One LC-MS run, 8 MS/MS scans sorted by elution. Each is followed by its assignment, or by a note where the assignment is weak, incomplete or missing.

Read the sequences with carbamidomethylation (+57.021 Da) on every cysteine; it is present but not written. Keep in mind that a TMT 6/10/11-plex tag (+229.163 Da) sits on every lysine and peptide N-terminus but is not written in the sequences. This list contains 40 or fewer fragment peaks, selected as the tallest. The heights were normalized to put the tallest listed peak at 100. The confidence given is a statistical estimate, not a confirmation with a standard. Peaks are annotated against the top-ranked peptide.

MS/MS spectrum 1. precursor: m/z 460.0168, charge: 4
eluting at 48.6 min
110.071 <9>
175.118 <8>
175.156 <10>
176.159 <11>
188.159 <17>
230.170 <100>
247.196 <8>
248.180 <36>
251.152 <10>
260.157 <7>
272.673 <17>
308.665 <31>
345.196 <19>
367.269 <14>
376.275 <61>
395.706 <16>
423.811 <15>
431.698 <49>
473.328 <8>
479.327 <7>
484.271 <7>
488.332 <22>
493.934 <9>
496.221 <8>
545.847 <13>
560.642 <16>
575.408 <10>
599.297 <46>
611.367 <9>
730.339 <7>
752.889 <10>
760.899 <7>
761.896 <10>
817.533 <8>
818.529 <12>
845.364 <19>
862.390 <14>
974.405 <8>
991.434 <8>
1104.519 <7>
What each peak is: 230.170 [cleaved tag]; 251.152 [b2++]; 308.665 [b3++]; 345.196 [b1+]; 367.269 [y2++]; 376.275 [y1+]; 423.811 [y3++]; 431.698 [b5++]; 479.327 [y4-H2O++]; 484.271 [b2-NH3+]; 488.332 [y4++]; 496.221 [b6++]; 545.847 [y5++]; 599.297 [b3-NH3+]; 611.367 [y6++]; 730.339 [b4-NH3+]; 845.364 [b5-NH3+]; 862.390 [b5+]; 974.405 [b6-NH3+]; 991.434 [b6+]; 1104.519 [b7+]
Peptide call: DRDMDELKK (0.99)
Modifications: only the fixed ones; Molecular formula: C70[13C]12H140N17[15N]3O24S; Matched intensity: 68%; Source protein: Sodium/potassium-transporting ATPase subunit alpha-1 (ATP1A1, P05023); Position in protein: 29-37

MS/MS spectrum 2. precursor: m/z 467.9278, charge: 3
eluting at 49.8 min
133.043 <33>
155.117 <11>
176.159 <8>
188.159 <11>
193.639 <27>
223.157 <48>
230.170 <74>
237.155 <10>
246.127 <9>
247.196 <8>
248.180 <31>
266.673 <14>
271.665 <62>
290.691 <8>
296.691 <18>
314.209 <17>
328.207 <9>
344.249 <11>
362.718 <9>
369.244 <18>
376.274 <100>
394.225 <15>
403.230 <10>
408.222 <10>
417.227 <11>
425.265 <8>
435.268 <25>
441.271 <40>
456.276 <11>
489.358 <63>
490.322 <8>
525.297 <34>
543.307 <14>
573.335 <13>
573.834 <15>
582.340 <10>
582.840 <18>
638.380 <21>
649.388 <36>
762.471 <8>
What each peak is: 133.043 [immonium C(cam)]; 193.639 [b1++]; 230.170 [cleaved tag]; 237.155 [b2++]; 271.665 [b3-H3PO4++]; 328.207 [b4-H3PO4++]; 376.274 [y1+]; 408.222 [b5-H3PO4++]; 435.268 [precursor-H3PO4+++]; 456.276 [b2-NH3+]; 489.358 [y2+]; 649.388 [y3+]; 762.471 [y4+]
Peptide call: RSS(ph)LCLK (0.98)
Modifications: phosphorylation on S3; Molecular formula: C51[13C]8H107N14[15N]2O18PS; Matched intensity: 52%; Source protein: AT-rich interactive domain-containing protein 4B (ARID4B, Q4LE39); Position in protein: 103-109

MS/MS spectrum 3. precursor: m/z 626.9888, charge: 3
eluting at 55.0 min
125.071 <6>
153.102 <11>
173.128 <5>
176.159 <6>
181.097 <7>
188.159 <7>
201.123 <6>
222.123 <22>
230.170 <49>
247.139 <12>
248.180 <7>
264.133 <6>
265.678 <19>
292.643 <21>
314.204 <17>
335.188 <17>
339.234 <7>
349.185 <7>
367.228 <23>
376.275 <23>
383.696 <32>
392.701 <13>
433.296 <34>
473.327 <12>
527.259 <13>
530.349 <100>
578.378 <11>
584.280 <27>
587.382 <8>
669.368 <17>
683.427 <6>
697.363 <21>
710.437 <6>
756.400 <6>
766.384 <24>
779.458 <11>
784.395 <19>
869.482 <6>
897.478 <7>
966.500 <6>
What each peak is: 173.128 [internal-LS-CO]; 201.123 [internal-LS]; 230.170 [cleaved tag]; 264.133 [b2++]; 265.678 [y3++]; 292.643 [b3++]; 314.204 [y4++]; 339.234 [a1+]; 349.185 [b4++]; 367.228 [b1+]; 376.275 [y1+]; 383.696 [b5-H2O++]; 392.701 [b5++]; 433.296 [y2+]; 527.259 [b2+]; 530.349 [y3+]; 584.280 [b3+]; 669.368 [a4+]; 697.363 [b4+]; 710.437 [y5-H3PO4+]; 756.400 [a5+]; 766.384 [b5-H2O+]; 784.395 [b5+]; 869.482 [a6+]; 897.478 [b6+]; 966.500 [b7-H2O+]
Peptide call: HCGLSLSST(ph)PPGK (0.75) / HCGLSLS(ph)STPPGK (0.15) / HCGLSLSS(ph)TPPGK (0.10)
Source protein: Centromere protein U (CENPU, Q71F23); Position in protein: 90-102

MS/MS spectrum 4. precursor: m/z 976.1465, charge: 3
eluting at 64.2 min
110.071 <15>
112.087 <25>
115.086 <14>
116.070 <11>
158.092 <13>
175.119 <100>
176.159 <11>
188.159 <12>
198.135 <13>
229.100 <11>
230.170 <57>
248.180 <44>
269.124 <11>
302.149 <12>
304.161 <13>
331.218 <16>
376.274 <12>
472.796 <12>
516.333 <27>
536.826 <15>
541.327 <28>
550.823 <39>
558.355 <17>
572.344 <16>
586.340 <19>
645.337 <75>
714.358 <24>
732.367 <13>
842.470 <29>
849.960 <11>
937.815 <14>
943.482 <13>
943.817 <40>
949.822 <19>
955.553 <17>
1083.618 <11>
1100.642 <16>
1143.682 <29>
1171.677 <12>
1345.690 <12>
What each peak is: 112.087 [immonium R-NH3]; 158.092 [y1-NH3+]; 175.119 [y1+]; 229.100 [internal-PM]; 230.170 [cleaved tag]; 302.149 [internal-PFG]; 304.161 [y2+]; 331.218 [b1+]; 541.327 [b3-NH3+]; 550.823 [b8++]; 558.355 [b3+]; 586.340 [b9++]; 645.337 [y5+]; 714.358 [y6-H3PO4+]; 842.470 [b6-NH3+]; 849.960 [b15++]; 943.482 [precursor-H3PO4+++]; 943.817 [precursor-H3PO4+++ 13C]; 955.553 [b7-NH3+]; 1083.618 [b8-NH3+]; 1100.642 [b8+]; 1143.682 [a9+]; 1171.677 [b9+]
Peptide call: TARPFGIQAPGGTSQMERS(ph)PMLER (0.85)
Modifications: phosphorylation on S19; Molecular formula: C118[13C]4H202N36[15N]O40PS2; Matched intensity: 70%; Source protein: Synaptopodin (SYNPO, Q8N3V7); Position in protein: 483-506

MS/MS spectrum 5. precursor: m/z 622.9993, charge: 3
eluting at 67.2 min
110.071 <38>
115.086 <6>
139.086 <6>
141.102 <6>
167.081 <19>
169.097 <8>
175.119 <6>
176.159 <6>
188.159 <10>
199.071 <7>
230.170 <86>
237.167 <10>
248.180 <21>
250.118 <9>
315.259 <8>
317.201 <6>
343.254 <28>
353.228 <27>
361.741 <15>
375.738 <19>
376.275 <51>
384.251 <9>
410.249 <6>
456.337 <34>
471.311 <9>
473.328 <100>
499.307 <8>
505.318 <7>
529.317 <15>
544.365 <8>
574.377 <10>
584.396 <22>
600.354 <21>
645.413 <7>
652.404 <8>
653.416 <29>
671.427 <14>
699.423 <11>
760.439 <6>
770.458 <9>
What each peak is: 141.102 [internal-AP-CO]; 169.097 [internal-AP]; 230.170 [cleaved tag]; 237.167 [y2++]; 315.259 [a1+]; 343.254 [b1+]; 376.275 [y1+]; 456.337 [b2+]; 473.328 [y2+]; 544.365 [y3+]; 584.396 [b3+]; 645.413 [y4+]; 653.416 [b4-H3PO4+]; 760.439 [y5+]
Peptide call: LLQS(ph)PCVDTAPK (0.99)
Modifications: phosphorylation on S4; Molecular formula: C73[13C]8H138N17[15N]2O26PS; Matched intensity: 56%; Source protein: Sodium-coupled neutral amino acid transporter 7 (SLC38A7, Q9NVC3); Position in protein: 25-36

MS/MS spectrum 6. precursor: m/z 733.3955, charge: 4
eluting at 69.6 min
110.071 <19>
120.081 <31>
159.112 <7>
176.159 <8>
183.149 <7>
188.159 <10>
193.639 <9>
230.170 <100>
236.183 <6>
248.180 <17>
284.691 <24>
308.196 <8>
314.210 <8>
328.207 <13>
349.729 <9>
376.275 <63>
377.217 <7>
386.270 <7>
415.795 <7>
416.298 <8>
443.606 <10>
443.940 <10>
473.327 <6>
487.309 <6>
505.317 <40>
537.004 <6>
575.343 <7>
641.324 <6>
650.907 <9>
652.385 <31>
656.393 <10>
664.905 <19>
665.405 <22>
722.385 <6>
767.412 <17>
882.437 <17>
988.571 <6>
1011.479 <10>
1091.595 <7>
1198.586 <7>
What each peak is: 120.081 [immonium F]; 193.639 [b1++]; 230.170 [cleaved tag]; 284.691 [b3-H3PO4++]; 308.196 [internal-PPL]; 328.207 [b4-H3PO4++]; 376.275 [y1+]; 386.270 [b1+]; 487.309 [y2-H2O+]; 505.317 [y2+]; 652.385 [y3+]; 664.905 [b9-H3PO4++]; 665.405 [b9-H3PO4++ 13C]; 767.412 [y4+]; 882.437 [y5+]; 1011.479 [y6+]
Peptide call: RLS(ph)SASTGKPPLSVEDDFEK (0.90) / RLSS(ph)ASTGKPPLSVEDDFEK (0.05)
Modifications: phosphorylation on S3; Molecular formula: C117[13C]12H212N28[15N]3O43P; Matched intensity: 67%

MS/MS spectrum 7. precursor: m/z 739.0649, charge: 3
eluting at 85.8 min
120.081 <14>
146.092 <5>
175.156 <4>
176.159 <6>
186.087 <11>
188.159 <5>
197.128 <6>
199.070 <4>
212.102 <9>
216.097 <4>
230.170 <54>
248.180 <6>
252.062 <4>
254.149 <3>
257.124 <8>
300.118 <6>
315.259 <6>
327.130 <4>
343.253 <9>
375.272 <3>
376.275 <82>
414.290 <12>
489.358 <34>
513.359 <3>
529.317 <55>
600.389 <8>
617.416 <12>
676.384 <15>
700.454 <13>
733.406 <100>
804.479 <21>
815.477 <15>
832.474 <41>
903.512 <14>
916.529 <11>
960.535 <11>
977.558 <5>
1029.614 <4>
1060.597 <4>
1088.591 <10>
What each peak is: 120.081 [immonium F]; 186.087 [internal-GQ]; 230.170 [cleaved tag]; 257.124 [internal-AGQ]; 315.259 [a1+]; 343.253 [b1+]; 376.275 [y1+]; 414.290 [b2+]; 489.358 [y2+]; 529.317 [b3+]; 600.389 [y3-NH3+]; 617.416 [y3+]; 676.384 [b4+]; 700.454 [y4-H3PO4+]; 733.406 [b5+]; 804.479 [a6+]; 815.477 [y5-H3PO4+]; 832.474 [b6+]; 903.512 [b7+]; 916.529 [y6-H3PO4+]; 960.535 [b8+]; 1029.614 [y7-H3PO4+]; 1060.597 [a9+]; 1088.591 [b9+]
Peptide call: LADFGVAGQLTDT(ph)QIK (0.98)
Modifications: phosphorylation on T13; Molecular formula: C90[13C]8H162N21[15N]2O32P; Matched intensity: 88%

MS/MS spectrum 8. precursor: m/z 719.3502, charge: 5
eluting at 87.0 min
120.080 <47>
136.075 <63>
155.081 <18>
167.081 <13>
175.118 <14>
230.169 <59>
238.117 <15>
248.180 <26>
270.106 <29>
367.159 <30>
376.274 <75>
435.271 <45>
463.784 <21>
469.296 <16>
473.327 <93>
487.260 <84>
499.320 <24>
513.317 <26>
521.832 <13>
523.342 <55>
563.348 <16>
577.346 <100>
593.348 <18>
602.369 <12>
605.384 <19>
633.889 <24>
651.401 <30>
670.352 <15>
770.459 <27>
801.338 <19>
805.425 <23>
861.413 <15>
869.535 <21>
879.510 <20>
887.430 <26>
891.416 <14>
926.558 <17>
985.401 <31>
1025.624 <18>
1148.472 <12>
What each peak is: 120.080 [immonium F]; 136.075 [immonium Y]; 155.081 [internal-PG]; 175.118 [y1+]; 230.169 [cleaved tag]; 270.106 [internal-PGD]; 367.159 [internal-PPGD]; 435.271 [b6++]; 463.784 [b7++]; 487.260 [y5+]; 513.317 [b8++]; 577.346 [b9++]; 633.889 [b10++]; 869.535 [b6+]; 926.558 [b7+]; 985.401 [y9-H3PO4+]; 1025.624 [b8+]
Peptide call: RVVLGDGVQLPPGDYSTTPGGTLFS(ph)TT(ph)PGGTR (0.30) / RVVLGDGVQLPPGDYSTTPGGTLFST(ph)T(ph)PGGTR (0.20) / RVVLGDGVQLPPGDYSTT(ph)PGGTLFSTT(ph)PGGTR (0.05) / RVVLGDGVQLPPGDYSTTPGGTLFS(ph)T(ph)TPGGTR (0.05)

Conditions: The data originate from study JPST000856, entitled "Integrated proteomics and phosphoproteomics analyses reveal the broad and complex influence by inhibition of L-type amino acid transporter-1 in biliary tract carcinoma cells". The specimen is from Homo sapiens. The sample: strain: KKU-213; material: biliary tract cancer cells; extract: IMAC phosphopeptide enrichment. Enzyme used for proteolysis: trypsin. Measured on Q Exactive.